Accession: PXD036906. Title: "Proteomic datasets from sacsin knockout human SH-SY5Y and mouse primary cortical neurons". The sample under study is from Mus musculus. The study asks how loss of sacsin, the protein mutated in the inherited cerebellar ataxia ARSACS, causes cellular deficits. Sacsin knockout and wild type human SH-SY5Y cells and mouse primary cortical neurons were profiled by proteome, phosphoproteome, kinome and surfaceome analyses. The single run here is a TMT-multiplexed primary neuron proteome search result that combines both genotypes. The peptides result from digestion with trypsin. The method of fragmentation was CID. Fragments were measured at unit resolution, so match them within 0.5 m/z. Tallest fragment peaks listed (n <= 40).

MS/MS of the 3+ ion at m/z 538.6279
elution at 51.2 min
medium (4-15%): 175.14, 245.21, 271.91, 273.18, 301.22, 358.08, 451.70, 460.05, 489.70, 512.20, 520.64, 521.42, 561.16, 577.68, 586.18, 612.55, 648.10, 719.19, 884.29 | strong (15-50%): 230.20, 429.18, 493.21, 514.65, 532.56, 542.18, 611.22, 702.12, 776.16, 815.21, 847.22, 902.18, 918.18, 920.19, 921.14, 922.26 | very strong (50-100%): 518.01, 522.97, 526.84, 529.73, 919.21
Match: (tmt)-AVDAPPSSVTSTPR (probable)
Formula: C66[13C]4H117N18[15N]O24
Error: -0.3 ppm
Share of listed intensity explained: 14%
From protein: CAP-Gly domain-containing linker protein 3 (Clip3, B9EHT4)
Organism: Mus musculus
Measured neutral mass: 1612.862 Da
Residues the ladder does not order: V2-A4, P5-V9, S11-P13
Peak assignments:
- y1, 175.14
- y4, 460.05
- y5, 561.16
- y10^2+, 514.65
- b1, 301.22
- b4, 586.18
- b10^2+, 577.68
- b11-18^2+, 612.55
- a1, 273.18
- parent-18^3+, 532.56